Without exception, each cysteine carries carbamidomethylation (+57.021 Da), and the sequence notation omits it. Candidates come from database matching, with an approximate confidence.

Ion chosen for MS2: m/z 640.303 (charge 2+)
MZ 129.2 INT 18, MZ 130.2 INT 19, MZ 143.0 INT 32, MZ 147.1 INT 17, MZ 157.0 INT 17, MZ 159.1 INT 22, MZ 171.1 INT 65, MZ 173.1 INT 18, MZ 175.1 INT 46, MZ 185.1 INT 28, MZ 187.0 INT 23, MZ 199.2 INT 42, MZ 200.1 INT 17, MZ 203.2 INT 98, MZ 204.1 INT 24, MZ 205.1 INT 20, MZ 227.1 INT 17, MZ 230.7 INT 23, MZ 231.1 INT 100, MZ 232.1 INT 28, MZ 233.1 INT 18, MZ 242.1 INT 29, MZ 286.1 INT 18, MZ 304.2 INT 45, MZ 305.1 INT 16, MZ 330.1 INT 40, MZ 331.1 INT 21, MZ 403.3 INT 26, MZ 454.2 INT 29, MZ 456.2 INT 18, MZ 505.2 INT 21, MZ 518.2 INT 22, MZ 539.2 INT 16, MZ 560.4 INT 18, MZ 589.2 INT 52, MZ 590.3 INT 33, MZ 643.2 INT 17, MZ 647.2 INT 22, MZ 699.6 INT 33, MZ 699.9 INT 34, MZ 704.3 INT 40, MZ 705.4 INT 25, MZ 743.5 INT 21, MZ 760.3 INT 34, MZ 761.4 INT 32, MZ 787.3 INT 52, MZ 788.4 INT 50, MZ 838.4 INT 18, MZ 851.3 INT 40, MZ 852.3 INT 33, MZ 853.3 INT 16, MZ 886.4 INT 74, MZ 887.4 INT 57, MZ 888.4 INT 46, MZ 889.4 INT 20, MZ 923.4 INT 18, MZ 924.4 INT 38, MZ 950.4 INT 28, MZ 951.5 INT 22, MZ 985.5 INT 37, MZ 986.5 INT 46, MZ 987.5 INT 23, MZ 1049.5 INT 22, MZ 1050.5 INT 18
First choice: TEVVM(+15.99)DWLDR
P(correct): 99%
Mods: oxidation on M5 | Theoretical neutral mass: 1278.5914 Da | Bond coverage: 7 of 9 | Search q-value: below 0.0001 | Source protein: Chromosome segregation ATPase-like protein (Tery_1497, Q115P0) | Protein positions: 1157-1166 | Residues whose order the peaks leave open: T1-E2, L8-D9
Annotation:
m/z 157.0: y1-H2O
m/z 159.1: immonium W
m/z 175.1: y1
m/z 203.2: a2
m/z 231.1: b2
m/z 330.1: b3
m/z 403.3: y3
m/z 589.2: y4
m/z 704.3: y5
m/z 851.3: y6
m/z 950.4: y7
m/z 951.5: y7 M+1
m/z 1049.5: y8
m/z 1050.5: y8 M+1

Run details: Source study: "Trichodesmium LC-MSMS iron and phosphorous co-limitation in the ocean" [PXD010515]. In terms of species, the sample is from Trichodesmium erythraeum IMS101. Sample details: strain: IMS101. The proteins had been digested by trypsin. MS instrument: Orbitrap Fusion. Fragments were measured at unit resolution, so match them within 0.5 m/z.